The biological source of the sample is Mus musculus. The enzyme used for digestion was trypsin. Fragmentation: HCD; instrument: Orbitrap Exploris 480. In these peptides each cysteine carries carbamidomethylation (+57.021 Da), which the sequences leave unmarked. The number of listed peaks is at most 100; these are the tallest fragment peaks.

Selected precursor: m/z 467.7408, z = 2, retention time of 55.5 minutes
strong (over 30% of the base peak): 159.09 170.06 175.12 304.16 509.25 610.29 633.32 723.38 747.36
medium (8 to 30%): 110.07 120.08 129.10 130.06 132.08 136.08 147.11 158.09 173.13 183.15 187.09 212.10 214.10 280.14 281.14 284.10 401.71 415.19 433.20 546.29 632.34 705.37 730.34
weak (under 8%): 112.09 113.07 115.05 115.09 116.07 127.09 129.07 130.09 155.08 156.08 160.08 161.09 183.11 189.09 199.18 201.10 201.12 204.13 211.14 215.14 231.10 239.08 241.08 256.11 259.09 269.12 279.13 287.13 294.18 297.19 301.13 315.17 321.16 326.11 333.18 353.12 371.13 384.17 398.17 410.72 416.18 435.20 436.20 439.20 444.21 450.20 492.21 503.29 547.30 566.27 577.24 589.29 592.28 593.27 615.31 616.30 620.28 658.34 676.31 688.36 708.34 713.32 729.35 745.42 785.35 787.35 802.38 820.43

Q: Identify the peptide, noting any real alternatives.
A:
* GGPLTGNYR | 0.99

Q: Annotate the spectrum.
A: [(610.29, "y5"), (175.12, "y1"), (509.25, "y4"), (723.38, "y6"), (212.10, "b3"), (136.08, "Y immonium"), (158.09, "y1-NH3"), (401.71, "y7-H2O^2"), (705.37, "y6-H2O"), (321.16, "y2-NH3"), (112.09, "R-NH3 immonium"), (593.27, "y5-NH3"), (410.72, "y7^2"), (820.43, "y7"), (492.21, "y4-NH3"), (435.20, "y3-NH3"), (592.28, "y5-H2O"), (115.05, "b2")]
Another precursor seems to contribute: WNSIEER, charge 2, m/z 467.22; its peaks: b2 301.13, y2 304.16, y3 433.20, y4 546.29, y5 633.32, y6 747.36